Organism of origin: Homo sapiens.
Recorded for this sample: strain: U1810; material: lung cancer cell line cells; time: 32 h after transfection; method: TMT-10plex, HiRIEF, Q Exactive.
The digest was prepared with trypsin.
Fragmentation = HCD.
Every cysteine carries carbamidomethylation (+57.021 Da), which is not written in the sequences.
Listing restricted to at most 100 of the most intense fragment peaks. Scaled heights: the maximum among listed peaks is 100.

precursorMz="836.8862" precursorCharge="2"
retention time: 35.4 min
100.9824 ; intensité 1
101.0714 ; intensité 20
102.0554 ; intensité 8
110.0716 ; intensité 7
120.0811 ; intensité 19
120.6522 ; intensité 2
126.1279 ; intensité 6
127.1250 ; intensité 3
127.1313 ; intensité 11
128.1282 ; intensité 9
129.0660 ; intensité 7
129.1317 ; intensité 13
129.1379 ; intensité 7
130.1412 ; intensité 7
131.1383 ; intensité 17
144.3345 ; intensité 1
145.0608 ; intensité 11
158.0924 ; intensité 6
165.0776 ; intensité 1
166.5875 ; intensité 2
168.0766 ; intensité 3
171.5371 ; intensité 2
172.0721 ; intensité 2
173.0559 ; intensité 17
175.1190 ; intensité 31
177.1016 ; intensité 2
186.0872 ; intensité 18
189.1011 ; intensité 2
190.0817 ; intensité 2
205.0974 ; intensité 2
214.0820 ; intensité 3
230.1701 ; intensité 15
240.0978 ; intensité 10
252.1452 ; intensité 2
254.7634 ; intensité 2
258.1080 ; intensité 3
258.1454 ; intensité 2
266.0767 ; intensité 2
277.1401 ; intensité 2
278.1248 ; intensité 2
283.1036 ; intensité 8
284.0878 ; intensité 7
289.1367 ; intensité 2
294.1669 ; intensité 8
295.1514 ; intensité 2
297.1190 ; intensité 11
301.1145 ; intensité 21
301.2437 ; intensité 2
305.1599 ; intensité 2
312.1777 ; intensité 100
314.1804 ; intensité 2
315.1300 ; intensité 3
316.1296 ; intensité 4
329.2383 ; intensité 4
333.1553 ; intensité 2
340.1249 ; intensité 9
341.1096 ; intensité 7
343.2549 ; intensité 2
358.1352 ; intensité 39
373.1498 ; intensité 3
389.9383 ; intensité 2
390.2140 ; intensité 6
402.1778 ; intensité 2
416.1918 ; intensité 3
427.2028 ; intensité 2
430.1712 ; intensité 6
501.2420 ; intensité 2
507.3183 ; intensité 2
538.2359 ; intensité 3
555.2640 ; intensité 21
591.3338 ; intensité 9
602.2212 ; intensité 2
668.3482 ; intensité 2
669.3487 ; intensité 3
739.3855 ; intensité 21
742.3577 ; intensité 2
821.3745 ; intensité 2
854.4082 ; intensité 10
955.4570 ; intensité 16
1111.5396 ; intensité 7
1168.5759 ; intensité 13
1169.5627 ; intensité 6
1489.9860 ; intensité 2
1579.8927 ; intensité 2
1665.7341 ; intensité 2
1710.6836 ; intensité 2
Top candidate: [Carbamyl]-EQGFGGVTDAIGADHR
Reliability: confident, 99%
Could also be: nothing close
PTMs: carbamylation on the N-terminus; Calculated monoisotopic mass: 1671.7601 Da; Intensity explained: 67%; Backbone bonds with an ion: 13 of 15; Source protein: Dihydroorotate dehydrogenase (quinone), mitochondrial (DHODH, Q02127); Residues the ladder does not order: G6-V7, G12-A13
Fragment annotation: y1 175.1190, y2 312.1777, y3 427.2028, y5 555.2640, y6 668.3482, y7 739.3855, y8 854.4082, y9 955.4570, y11 1111.5396, y12 1168.5759, b1 173.0559, b2 301.1145, b3 358.1352, y1-NH3 158.0924, y2-H2O 294.1669, y2-NH3 295.1514, y5-NH3 538.2359, b2-H2O 283.1036, b2-NH3 284.0878, b3-H2O 340.1249, b3-NH3 341.1096, b6-NH3 602.2212, a1 145.0608, internal GA 129.0660, internal GF-CO 177.1016, internal QG 186.0872, internal GF 205.0974, internal GVT 258.1454, internal QGF 333.1553, imm. Q 101.0714, imm. E 102.0554, imm. H 110.0716, imm. F 120.0811